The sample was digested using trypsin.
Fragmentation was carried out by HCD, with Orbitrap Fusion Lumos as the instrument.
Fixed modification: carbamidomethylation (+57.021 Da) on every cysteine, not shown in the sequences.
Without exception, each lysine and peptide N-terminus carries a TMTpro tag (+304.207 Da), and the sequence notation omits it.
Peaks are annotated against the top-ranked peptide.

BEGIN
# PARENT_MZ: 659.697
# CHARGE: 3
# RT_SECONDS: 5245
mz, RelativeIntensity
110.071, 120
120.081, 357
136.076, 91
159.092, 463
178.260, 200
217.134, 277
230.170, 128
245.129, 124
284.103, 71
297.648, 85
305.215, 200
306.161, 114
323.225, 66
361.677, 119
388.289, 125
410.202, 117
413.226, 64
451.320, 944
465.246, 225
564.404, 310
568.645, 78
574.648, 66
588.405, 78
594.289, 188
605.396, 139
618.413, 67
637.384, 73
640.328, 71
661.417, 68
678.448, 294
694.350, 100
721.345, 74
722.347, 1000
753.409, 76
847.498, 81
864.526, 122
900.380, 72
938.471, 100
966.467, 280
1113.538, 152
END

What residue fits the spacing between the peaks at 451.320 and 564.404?
The observed gap, 113.084, agrees with the residue mass of leucine or isoleucine (L/I), 113.084.

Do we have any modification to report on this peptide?
No, none.

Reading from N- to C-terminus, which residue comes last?
Lysine (K)

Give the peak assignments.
{"120.08": "F immonium", "159.09": "W immonium", "217.13": "internal-PF-CO", "245.13": "internal-PF", "305.22": "whole tag", "451.32": "y1", "465.25": "b1", "564.40": "y2", "594.29": "b2", "661.42": "y3-NH3", "678.45": "y3", "694.35": "a3", "722.35": "b3", "847.50": "y4-NH3", "864.53": "y4", "938.47": "a5", "966.47": "b5", "1113.54": "b6"}

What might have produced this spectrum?
* CEQPFFWNIK - 90%

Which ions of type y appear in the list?
y1, y2, y3 and y4.

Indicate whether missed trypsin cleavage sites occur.
No.

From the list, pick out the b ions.
b1, b2, b3, b5 and b6.